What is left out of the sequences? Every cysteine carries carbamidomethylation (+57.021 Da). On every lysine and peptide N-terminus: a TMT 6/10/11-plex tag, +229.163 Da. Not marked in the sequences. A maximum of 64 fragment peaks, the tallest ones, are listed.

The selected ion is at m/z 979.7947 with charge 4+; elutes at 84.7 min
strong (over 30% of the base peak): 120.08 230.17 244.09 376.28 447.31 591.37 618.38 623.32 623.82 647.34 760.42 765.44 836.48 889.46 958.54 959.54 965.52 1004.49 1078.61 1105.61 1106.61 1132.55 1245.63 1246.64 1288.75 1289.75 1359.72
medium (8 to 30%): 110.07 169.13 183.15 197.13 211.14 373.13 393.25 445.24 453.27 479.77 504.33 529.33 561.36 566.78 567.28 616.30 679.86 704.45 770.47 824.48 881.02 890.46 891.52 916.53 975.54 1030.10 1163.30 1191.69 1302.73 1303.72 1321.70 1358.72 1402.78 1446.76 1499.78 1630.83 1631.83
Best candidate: SLPYKGGNTLTGLALNFIFENSFKPEAGSR (toss-up)
Fragment ions: [(120.08, "imm F"), (230.17, "cleaved tag"), (616.30, "y6"), (824.48, "b12++"), (881.02, "b13++"), (916.53, "b14++"), (975.54, "parent-NH3++++"), (1030.10, "b16++"), (1321.70, "y10")]
Probable co-eluting peptide: WILQMGFPVITVNTNTGEISQK [z=3] - y1 376.28, y2 504.33, b2 529.33, y3 591.37, y4 704.45, b4 770.47, b6 958.54, b7 1105.61

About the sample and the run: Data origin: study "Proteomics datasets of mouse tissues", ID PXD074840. Sample from Mus musculus. Sample conditions: strain: C57BL/6N; sex: male and female mixed in TMT set. The enzyme used for digestion was trypsin. Mass spectrometer: Orbitrap Exploris 240. Fragmentation method: HCD.